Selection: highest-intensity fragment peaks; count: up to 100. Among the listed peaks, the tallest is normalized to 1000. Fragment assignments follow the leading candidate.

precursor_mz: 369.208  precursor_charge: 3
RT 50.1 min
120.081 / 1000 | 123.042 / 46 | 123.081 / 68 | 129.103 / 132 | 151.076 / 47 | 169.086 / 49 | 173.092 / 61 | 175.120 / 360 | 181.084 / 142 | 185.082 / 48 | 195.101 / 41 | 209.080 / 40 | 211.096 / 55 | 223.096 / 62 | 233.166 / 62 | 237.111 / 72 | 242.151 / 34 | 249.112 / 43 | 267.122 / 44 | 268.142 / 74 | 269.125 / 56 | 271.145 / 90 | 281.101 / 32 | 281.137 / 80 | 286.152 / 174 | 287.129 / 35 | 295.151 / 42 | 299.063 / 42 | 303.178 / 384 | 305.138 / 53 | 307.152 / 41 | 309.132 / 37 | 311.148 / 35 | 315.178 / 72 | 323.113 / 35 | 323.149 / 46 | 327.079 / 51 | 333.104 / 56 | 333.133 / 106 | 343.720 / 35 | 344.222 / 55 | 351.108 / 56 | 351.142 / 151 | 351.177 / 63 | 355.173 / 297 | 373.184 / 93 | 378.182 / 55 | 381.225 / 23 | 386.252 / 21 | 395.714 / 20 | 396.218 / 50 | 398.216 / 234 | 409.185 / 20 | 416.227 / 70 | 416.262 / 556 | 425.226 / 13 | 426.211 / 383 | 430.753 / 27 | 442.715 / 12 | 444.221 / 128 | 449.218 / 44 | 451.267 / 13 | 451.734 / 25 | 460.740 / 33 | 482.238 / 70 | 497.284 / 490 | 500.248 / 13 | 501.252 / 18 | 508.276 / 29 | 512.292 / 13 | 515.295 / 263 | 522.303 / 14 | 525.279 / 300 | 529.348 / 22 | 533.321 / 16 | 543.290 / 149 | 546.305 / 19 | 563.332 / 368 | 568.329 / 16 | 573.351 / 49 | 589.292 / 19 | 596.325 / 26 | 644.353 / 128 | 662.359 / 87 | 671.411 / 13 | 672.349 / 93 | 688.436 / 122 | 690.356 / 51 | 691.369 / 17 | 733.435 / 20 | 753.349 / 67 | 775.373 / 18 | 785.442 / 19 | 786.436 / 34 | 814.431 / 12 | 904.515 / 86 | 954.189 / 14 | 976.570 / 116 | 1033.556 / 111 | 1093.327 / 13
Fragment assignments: 175.12 -> y1, 303.18 -> y2, 416.26 -> y3, 563.33 -> y4, 733.44 -> y6, 976.57 -> y8, 373.18 -> b3, 444.22 -> b4, 543.29 -> b5, 690.36 -> b6, 286.15 -> y2-NH3, 546.31 -> y4-NH3, 355.17 -> b3-H2O, 426.21 -> b4-H2O, 525.28 -> b5-H2O, 672.35 -> b6-H2O, 416.23 -> a4, 515.30 -> a5, 662.36 -> a6, 242.15 -> internal LQ, 315.18 -> internal SRA, 120.08 -> Imm-F
Possible peptides:
1. ESRAVFLQR (99%)
Modifications: none; Formula: C48H80N16O14; Bonds covered: 7 of 8; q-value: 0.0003; Source protein: Serine/threonine-protein phosphatase 2A regulatory subunit B'' subunit gamma (PPP2R3C, Q969Q6); Location: 77-85; Measured neutral mass: 1104.602 Da; Order not fixed by the main ion series: S2-R3

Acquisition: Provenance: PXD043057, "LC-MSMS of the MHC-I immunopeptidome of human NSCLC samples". The sample was prepared from Homo sapiens. Measurement was carried out with no protease digestion. These spectra were measured on orbitrap.